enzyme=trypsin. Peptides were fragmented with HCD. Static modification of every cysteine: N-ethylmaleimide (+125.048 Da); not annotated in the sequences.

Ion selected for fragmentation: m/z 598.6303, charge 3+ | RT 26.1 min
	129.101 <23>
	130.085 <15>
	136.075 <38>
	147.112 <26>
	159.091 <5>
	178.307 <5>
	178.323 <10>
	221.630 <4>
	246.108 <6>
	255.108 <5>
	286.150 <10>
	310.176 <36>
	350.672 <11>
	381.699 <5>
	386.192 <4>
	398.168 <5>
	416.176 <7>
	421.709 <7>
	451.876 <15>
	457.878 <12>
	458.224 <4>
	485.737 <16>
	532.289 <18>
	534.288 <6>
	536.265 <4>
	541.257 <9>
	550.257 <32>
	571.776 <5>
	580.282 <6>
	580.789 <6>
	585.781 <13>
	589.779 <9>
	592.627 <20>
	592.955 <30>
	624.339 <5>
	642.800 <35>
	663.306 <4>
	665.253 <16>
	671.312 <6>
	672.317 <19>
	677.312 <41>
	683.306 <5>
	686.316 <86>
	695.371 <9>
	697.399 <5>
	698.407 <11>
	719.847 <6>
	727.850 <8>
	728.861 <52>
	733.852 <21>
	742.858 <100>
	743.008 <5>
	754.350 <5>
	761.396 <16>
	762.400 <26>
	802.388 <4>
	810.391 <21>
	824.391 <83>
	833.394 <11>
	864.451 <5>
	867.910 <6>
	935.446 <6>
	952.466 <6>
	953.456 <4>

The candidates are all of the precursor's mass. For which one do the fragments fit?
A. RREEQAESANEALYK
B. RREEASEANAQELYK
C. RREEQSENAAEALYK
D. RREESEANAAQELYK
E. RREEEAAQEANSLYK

Candidate E. Matched ions (b and y): 7 for A, 7 for B, 8 for C, 7 for D and 17 for E.

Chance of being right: 0.99
Peaks accounted for: [(129.101, "y1-H2O"), (130.085, "y1-NH3"), (136.075, "immonium Y"), (147.112, "y1"), (221.630, "b3++"), (286.150, "b4++"), (310.176, "y2"), (350.672, "b5++"), (386.192, "b6++"), (421.709, "b7++"), (485.737, "b8++"), (541.257, "b9-H2O++"), (550.257, "b9++"), (585.781, "b10++"), (592.627, "precursor-H2O+++"), (592.955, "precursor-NH3+++"), (624.339, "y5"), (642.800, "b11++"), (677.312, "b12-H2O++"), (683.306, "b5-NH3"), (686.316, "b12++"), (695.371, "y6"), (733.852, "b13-H2O++"), (742.858, "b13++"), (754.350, "b6-NH3"), (810.391, "y14-H2O++"), (824.391, "b14++"), (935.446, "y8-NH3"), (952.466, "y8")]